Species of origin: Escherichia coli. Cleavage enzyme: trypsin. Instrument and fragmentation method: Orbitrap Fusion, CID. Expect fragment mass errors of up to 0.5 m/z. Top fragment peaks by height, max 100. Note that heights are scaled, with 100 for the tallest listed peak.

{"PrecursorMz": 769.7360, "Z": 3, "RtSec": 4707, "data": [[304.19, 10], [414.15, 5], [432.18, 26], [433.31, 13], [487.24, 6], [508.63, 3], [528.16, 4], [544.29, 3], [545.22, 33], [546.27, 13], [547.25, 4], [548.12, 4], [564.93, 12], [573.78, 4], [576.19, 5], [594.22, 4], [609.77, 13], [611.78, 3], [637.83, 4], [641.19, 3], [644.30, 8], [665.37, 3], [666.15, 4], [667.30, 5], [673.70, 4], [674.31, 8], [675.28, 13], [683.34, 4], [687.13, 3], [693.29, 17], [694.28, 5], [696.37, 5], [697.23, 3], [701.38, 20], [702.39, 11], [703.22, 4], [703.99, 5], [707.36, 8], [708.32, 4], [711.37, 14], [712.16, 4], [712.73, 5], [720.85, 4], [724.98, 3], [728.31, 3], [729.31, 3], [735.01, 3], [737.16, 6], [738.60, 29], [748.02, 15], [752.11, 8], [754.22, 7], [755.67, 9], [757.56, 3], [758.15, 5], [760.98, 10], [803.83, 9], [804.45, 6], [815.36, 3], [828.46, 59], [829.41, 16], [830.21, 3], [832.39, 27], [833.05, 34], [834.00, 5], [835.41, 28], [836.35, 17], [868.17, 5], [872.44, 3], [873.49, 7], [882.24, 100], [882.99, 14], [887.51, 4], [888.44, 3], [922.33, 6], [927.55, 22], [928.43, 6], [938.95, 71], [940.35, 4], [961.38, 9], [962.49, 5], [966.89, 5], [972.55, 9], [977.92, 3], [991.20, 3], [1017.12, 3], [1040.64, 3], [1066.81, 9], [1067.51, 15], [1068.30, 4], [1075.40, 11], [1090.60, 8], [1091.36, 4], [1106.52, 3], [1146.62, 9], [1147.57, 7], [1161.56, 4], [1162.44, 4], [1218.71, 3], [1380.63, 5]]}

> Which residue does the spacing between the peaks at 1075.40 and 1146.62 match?
The distance between the peaks is 71.22, which fits the residue mass of alanine (A), 71.04.

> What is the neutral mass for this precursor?
In daltons, 2306.186, from (m/z − 1.00728) × 3.

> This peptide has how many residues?
Peptide length = 20 residues.

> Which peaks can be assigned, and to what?
y2 = 304.19, b9(2+) = 609.77, y6 = 644.30, y7-18 = 683.34, y7 = 701.38, y7 isotope = 702.39, b13(2+) = 803.83, b14(2+) = 832.39, y16(2+) = 833.05, b19(2+) = 1067.51, b7 = 1075.40, y11 = 1090.60, b8 = 1146.62, b8 isotope = 1147.57, y12 = 1161.56

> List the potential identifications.
[+229.1629]-GLRSREM[+15.9949]AAAGNFGGSVPER - near certain, 98%